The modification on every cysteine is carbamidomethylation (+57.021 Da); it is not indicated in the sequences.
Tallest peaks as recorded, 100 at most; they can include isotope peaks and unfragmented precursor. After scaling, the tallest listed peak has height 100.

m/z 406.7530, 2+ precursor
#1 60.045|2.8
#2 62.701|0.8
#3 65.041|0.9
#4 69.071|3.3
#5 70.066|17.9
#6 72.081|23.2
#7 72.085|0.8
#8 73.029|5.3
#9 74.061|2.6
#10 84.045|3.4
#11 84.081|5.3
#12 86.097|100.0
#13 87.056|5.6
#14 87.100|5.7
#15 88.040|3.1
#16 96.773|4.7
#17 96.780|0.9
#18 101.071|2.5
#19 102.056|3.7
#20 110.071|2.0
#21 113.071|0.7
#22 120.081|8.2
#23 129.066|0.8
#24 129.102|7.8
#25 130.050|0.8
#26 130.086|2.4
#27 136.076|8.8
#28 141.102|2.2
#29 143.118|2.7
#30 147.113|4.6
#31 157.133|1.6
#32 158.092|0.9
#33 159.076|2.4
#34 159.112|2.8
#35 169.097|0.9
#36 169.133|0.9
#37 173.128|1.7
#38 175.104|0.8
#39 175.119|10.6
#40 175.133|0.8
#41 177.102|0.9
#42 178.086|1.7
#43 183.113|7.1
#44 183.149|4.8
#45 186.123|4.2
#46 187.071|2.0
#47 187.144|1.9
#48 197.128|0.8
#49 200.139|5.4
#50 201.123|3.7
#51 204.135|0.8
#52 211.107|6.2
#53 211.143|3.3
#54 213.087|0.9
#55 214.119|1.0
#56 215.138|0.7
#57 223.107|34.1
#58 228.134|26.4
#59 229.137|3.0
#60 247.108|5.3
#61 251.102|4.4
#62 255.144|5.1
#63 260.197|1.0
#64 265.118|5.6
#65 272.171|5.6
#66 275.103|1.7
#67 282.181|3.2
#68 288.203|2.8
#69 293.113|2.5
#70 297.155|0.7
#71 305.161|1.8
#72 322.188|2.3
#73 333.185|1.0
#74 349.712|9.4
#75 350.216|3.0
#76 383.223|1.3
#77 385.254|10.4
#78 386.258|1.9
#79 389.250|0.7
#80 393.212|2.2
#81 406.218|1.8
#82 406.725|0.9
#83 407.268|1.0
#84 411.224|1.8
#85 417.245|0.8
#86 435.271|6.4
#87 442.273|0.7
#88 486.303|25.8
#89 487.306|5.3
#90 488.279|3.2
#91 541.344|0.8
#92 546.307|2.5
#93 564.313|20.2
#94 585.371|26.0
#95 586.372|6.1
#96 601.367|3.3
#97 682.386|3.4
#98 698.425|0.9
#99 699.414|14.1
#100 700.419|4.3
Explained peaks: imm(P) = 70.066, imm(V) = 72.081, imm(T) = 74.061, imm(L/I) = 86.097, imm(N) = 87.056, imm(L/I) 13C = 87.100, y1-NH3 = 158.092, int. VT-CO = 173.128, y1 = 175.119, int. VT-H2O = 183.113, int. LP-CO = 183.149, int. NV-CO = 186.123, int. TL-CO = 187.144, int. TL-H2O = 197.128, a2 = 200.139, int. VT = 201.123, b2-NH3 = 211.107, int. LP = 211.143, int. NV = 214.119, int. TL = 215.138, b2 = 228.134, b2 13C = 229.137, y2-NH3 = 255.144, y2 = 272.171, y3 = 385.254, y3 13C = 386.258, b4-NH3 = 411.224, y4 = 486.303, y4 13C = 487.306, y5 = 585.371, y5 13C = 586.372, y6-NH3 = 682.386, y6 = 699.414, y6 13C = 700.419
Likeliest peptide: INVTLPR
Posterior probability: 98%
Other candidates: none in contention
Mods: none | Molecular formula: C36H65N11O10 | Share of listed intensity explained: 61% | Backbone bonds with an ion: 6 of 6 | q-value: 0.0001 | Precursor neutral mass: 811.491 Da | Residues the ladder does not order: none

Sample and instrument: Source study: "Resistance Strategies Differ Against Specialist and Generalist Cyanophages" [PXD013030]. Sample details: organism: Synechococcus; treatment: cyanophage infection. Digest: trypsin. The fragmentation method was HCD, and the measurements were made on Q Exactive.